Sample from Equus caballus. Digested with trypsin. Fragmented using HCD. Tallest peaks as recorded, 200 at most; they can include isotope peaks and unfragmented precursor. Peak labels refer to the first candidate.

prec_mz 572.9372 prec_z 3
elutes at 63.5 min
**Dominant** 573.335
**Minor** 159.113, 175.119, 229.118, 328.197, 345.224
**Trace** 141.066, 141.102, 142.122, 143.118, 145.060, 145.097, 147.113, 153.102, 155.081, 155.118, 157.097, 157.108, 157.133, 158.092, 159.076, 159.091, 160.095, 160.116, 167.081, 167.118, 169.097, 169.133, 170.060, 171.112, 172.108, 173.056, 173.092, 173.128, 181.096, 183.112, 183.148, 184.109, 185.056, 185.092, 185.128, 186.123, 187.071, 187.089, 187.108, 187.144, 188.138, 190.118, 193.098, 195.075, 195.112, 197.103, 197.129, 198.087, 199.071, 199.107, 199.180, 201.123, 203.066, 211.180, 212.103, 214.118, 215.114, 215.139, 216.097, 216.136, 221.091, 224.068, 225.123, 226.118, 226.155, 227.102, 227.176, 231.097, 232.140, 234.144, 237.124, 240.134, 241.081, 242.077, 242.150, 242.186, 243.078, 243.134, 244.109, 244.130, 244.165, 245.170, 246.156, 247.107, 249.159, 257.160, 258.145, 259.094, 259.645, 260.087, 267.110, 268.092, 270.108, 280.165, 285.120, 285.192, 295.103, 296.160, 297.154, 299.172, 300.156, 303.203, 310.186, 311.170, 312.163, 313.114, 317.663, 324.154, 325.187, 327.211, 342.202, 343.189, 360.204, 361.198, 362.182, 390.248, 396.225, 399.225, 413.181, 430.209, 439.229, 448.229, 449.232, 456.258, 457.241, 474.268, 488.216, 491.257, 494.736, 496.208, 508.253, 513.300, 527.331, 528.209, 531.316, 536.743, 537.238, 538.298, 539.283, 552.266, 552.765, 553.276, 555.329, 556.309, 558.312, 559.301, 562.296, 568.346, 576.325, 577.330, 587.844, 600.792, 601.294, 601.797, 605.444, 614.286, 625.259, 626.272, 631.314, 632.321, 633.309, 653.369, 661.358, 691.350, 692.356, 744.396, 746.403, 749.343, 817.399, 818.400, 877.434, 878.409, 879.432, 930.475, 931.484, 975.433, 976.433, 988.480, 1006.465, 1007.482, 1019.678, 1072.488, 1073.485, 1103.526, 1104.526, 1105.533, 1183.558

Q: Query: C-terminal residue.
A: It is lysine (K).

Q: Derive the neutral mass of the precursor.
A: From (m/z − 1.00728) × 3 we get 1715.790 Da.

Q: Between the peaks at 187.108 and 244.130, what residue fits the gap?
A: The residue mass of glycine (G) is 57.021, which matches the gap of 57.022.

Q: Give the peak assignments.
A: y1 = 147.113 | y2 = 234.144 | y3 = 390.248 | y4 = 576.325 | y5 = 691.350 | y6 = 877.434 | y7 = 1006.465 | y8 = 1103.526 | y8²⁺ = 552.266 | y9²⁺ = 600.792 | b2 = 187.108 | b3 = 244.130 | y4-H2O = 558.312 | y4-NH3 = 559.301 | y6-H2O²⁺ = 430.209 | y7-H2O²⁺ = 494.736 | y9-NH3 = 1183.558 | b2-H2O = 169.097 | b3-H2O = 226.118 | a2 = 159.113 | a3 = 216.136 | internal-GDS-H2O = 242.077 | internal-GDS = 260.087 | internal-PPE = 324.154 | internal-PEW = 413.181 | internal-PEWD = 528.209 | internal-PPEWD = 625.259 | imm. W = 159.091 | imm. W isotope = 160.095 | a2 isotope = 160.116 | internal-GDS-H2O isotope = 243.078 | y8²⁺ isotope = 552.765 | y4 isotope = 577.330 | y9²⁺ isotope = 601.294 | y9²⁺ 2nd isotope = 601.797 | y5 isotope = 692.356 | y8 isotope = 1104.526 | y8 2nd isotope = 1105.533

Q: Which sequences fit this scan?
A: SVGDSAPPEWDWRSK (secure, 99%)

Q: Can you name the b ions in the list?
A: b2 and b3.

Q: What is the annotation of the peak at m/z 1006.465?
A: m/z 1006.465 is assigned as y7, that is, the last 7 residues (EWDWRSK), charge 1+.

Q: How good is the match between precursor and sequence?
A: -0.3 ppm, based on a calculated m/z of 572.9374.